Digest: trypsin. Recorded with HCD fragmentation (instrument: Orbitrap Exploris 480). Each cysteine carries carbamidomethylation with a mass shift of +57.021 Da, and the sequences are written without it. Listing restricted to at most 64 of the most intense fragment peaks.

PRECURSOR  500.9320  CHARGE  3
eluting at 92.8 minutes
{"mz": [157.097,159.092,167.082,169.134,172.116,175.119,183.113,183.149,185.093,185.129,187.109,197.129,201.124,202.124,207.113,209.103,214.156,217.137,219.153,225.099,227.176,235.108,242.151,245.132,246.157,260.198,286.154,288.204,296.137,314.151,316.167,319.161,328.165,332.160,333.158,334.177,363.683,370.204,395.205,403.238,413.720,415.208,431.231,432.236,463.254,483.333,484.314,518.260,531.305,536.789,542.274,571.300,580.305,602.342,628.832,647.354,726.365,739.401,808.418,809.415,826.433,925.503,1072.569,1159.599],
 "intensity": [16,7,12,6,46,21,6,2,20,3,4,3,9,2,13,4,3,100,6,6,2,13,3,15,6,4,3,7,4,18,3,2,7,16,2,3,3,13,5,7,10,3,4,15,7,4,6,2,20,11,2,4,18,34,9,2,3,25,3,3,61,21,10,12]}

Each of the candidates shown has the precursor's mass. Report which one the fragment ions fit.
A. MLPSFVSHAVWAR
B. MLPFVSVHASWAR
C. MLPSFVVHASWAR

(A)
For the b and y ions, the match counts are 17 for A, 9 for B and 13 for C.

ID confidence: confident, 99%
Annotation:
175.119 → y1 +R
246.157 → y2 +A
432.236 → y3 +W
531.305 → y4 +V
602.342 → y5 +A
739.401 → y6 +H
370.204 → y6²⁺
826.433 → y7 +S
413.720 → y7²⁺
925.503 → y8 +V
463.254 → y8²⁺
1072.569 → y9 +F
536.789 → y9²⁺
1159.599 → y10 +S
580.305 → y10²⁺
628.832 → y11²⁺ +P
245.132 → b2 +ML
415.208 → y3-NH3
808.418 → y7-H2O
809.415 → y7-NH3
571.300 → y10-H2O²⁺
217.137 → a2
157.097 → int. PS-CO
167.082 → int. PS-H2O
185.093 → int. PS
187.109 → int. VS
207.113 → int. SF-CO
209.103 → int. HA
225.099 → int. SH
235.108 → int. SF
286.154 → int. VW
296.137 → int. SHA
314.151 → int. PSF-H2O
316.167 → int. SFV-H2O
332.160 → int. PSF
334.177 → int. SFV
395.205 → int. VSHA
431.231 → int. PSFV
518.260 → int. PSFVS
159.092 → W immonium